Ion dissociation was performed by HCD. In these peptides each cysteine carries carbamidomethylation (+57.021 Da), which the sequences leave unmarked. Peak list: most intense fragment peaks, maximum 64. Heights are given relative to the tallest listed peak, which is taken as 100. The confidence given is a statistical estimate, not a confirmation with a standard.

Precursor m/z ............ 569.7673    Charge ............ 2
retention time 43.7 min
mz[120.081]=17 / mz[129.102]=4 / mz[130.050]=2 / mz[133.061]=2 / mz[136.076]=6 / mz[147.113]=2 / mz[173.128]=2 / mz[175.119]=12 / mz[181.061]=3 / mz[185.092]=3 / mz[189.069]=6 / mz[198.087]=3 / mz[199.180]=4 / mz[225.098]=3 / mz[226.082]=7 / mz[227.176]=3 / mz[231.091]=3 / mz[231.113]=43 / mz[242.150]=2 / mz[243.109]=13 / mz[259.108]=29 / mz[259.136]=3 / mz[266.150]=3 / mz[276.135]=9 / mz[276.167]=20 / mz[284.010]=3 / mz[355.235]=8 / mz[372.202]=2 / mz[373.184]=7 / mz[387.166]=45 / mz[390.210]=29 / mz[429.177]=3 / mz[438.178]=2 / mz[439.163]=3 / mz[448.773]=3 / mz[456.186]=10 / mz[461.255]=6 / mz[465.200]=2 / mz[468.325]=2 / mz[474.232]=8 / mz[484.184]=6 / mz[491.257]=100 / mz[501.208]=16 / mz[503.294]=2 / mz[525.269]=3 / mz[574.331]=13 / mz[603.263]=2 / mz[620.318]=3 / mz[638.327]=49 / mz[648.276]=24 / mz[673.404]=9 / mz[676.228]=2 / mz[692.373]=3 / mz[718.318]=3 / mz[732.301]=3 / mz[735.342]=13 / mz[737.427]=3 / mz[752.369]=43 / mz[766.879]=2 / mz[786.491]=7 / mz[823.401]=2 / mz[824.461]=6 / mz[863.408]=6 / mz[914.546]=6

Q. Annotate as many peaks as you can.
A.
120.081  Imm-F
175.119  y1
231.113  a2
243.109  int. QN
259.108  b2
259.136  y2-NH3
276.135  int. FQ
276.167  y2
372.202  y3-H2O
373.184  y3-NH3
387.166  b3
390.210  y3
474.232  y4-NH3
484.184  b4-NH3
491.257  y4
501.208  b4
620.318  y5-H2O
638.327  y5
648.276  b5
732.301  b6-NH3
735.342  y6-NH3
752.369  y6
863.408  y7-NH3

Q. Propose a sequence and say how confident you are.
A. [-17.0265]-QFQNFTNTR
Reliability: high

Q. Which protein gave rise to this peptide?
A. Pre-rRNA-processing protein TSR1 homolog (TSR1, Q2NL82), residues 529 to 537.

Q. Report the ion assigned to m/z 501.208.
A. The peak at m/z 501.208 belongs to b4, i.e. the first 4 residues (QFQN), charge 1+.